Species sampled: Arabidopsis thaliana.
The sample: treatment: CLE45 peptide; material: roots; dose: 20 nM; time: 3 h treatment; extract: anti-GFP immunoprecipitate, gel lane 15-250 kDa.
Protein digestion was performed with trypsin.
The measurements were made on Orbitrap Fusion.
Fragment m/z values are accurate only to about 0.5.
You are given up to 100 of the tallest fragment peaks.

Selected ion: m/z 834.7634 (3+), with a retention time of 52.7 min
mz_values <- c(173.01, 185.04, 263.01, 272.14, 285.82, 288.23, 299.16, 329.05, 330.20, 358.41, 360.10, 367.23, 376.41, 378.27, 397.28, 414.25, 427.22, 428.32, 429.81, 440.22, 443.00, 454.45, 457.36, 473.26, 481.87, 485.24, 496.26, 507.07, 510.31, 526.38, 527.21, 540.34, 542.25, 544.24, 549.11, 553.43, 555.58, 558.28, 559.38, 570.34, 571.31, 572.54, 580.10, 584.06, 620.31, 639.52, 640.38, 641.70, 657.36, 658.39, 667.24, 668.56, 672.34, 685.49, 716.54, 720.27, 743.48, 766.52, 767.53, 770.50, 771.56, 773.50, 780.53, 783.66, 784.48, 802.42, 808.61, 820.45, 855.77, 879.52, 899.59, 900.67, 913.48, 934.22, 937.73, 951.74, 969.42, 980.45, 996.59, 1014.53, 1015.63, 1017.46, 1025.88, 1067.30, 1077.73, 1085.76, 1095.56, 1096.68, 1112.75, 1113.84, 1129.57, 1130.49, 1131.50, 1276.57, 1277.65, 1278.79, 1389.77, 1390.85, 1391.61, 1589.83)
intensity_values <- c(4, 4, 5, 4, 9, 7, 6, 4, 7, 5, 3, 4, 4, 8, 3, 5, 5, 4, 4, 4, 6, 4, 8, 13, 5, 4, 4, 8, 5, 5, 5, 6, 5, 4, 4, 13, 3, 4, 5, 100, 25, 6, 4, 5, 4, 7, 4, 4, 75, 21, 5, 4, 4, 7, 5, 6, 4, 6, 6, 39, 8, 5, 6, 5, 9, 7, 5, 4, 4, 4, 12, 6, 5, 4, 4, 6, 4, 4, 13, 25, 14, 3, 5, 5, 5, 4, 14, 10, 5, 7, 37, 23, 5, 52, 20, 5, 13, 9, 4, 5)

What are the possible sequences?
SAINALDVETVIFDDELSPGQLR
Reliability: 99%
Alternatives: none close

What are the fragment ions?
{"570.34": "y5 or b6", "657.36": "y6", "1276.57": "y11", "770.50": "y7", "1129.57": "y10", "1014.53": "y9 or b10", "1130.49": "y10 iso1", "658.39": "y6 iso1", "1277.65": "y11 iso1", "1095.56": "b11-H2O", "1389.77": "y12", "553.43": "y5-NH3 or b6-NH3", "473.26": "y4", "996.59": "b10-H2O or y9-H2O", "899.59": "y8", "1096.68": "b11-H2O iso1", "285.82": "y5 2+ or b6 2+", "784.48": "b8", "1390.85": "y12 iso1", "771.56": "y7 iso1", "457.36": "b5", "685.49": "b7", "802.42": "b15 2+", "288.23": "y2", "900.67": "y8 iso1", "766.52": "b8-H2O", "913.48": "b9", "1589.83": "y14", "440.22": "b5-NH3", "272.14": "b3"}

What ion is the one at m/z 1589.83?
m/z 1589.83 is labelled y14, which refers to the last 14 residues (TVIFDDELSPGQLR), charge 1+.

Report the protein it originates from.
GTP binding protein-like (HFLX, Q9FJM0), residues 179 to 201 (not unique: other genes encoding it, 1).

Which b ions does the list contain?
b3, b5, b7, b8, b9 and b15.